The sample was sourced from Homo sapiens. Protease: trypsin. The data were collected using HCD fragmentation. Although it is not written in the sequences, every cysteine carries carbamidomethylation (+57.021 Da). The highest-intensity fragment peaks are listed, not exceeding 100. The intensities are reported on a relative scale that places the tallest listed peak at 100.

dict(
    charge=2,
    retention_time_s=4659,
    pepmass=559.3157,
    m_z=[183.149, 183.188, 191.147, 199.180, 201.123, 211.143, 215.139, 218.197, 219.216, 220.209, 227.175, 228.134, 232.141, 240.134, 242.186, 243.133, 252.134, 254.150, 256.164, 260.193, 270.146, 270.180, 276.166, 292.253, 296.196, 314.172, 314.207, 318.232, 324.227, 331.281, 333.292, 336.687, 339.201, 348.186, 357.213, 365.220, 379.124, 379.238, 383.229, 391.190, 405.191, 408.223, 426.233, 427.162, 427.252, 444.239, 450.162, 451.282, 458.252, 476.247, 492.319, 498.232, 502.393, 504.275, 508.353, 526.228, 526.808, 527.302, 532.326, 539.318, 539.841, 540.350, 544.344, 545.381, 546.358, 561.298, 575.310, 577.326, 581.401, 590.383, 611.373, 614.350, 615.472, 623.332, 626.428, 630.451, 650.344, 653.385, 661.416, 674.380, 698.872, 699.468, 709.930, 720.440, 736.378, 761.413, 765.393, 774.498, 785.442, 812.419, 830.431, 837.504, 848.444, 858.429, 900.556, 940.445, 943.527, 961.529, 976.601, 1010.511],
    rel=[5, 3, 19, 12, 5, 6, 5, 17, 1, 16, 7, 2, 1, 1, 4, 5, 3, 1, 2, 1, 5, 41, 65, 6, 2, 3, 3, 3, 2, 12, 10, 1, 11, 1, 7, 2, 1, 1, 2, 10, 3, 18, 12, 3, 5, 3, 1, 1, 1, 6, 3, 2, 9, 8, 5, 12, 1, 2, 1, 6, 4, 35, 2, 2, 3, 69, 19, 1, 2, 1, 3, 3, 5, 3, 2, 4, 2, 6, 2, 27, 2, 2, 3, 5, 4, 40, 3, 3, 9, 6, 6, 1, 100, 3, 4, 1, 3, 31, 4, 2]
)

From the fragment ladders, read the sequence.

For the precursor at m/z 559.3157 in charge state 2+, the neutral mass is 1116.617 Da.

Starting from water plus a proton (19.018), the y series reads from the C-terminus:
y2 276.166: +257.148 = tentatively E + K, or R + T, order unknown
y3 391.190: +115.024 = D
y4 504.275: +113.085 = L/I
y5 561.298: +57.023 = G
y6 674.380: +113.082 = L/I
y7 761.413: +87.033 = S
y8 848.444: +87.031 = S
y9 961.529: +113.085 = L/I
The last y ion falls 156.10 short of MH+, which corresponds to tentatively R, or G + V, order unknown

We read the b series from the N-terminus, starting from a proton (1.007):
b2 270.180: +269.173 = tentatively L/I + R, order unknown
b3 357.213: +87.033 = S
b4 444.239: +87.026 = S
b6 614.350: +170.111 = tentatively A + V, or G + L/I, order unknown

Combined: <156.10>LSSLGLD<257.148>. These steps give only the mass of each gap. Leu and Ile weigh the same, so both are written L.

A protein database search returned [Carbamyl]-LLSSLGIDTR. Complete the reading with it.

[Carbamyl]-L weighs 156.090, for the gap of 156.10.
TR weighs 257.149, for the gap of 257.148.
Peptide mass: 1116.614 Da (calculated).

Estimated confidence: very high
Identified fragments:
internal LS: 201.123
a2: 242.186
b2: 270.180
y2: 276.166
b3-H2O: 339.201
b3: 357.213
y3: 391.190
b4-H2O: 426.233
b4: 444.239
y4: 504.275
b5-H2O: 539.318
y5: 561.298
b6: 614.350
y6: 674.380
y7: 761.413
y8-H2O: 830.431
y8: 848.444
y9: 961.529